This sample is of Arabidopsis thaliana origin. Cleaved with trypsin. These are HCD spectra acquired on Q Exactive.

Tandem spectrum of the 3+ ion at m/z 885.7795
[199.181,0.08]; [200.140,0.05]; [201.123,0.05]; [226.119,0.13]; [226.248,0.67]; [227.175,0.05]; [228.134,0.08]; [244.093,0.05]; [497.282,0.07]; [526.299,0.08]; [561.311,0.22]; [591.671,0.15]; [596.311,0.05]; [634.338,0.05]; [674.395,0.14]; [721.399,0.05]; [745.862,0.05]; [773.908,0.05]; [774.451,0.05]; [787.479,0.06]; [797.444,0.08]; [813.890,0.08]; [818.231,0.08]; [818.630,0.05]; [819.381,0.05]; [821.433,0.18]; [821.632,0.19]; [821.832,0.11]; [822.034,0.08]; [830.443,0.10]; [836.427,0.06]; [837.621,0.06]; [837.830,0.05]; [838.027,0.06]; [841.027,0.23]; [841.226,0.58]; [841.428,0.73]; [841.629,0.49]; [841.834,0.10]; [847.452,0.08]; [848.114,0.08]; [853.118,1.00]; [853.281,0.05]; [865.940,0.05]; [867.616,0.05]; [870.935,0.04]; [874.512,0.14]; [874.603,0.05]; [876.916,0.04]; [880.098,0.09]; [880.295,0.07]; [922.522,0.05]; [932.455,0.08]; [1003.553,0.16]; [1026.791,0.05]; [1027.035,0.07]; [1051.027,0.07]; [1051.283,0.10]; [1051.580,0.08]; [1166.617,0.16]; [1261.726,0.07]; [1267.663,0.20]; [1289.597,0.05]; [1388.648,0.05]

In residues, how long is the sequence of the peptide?
Its length is 23 residues.

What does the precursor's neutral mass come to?
2654.317 Da, which is the difference m/z − 1.00728 multiplied by 3.

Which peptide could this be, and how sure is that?
1. S[Phospho]VGREPILNENVTYESLLGSNKR - firm

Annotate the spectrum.
226.119 (b3-H3PO4+), 561.311 (y5+), 596.311 (b11-H3PO4++), 634.338 (y11++), 674.395 (y6+), 721.399 (b7-H3PO4+), 787.479 (y7+), 819.381 (b7+), 853.118 (prec-H3PO4+++), 874.512 (y8+), 880.098 (prec-NH3+++), 932.455 (b8+), 1003.553 (y9+), 1166.617 (y10+), 1267.663 (y11+), 1289.597 (b11+), 1388.648 (b12+)

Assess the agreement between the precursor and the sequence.
m/z (calc) = 885.7761; error = +3.8 ppm.

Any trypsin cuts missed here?
2 in total, after R4 and K22.

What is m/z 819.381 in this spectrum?
Ion: b7+. m/z: 819.381. Corresponds to the first 7 residues (SVGREPI), charge 1+.

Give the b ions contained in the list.
b7, b8, b11 and b12.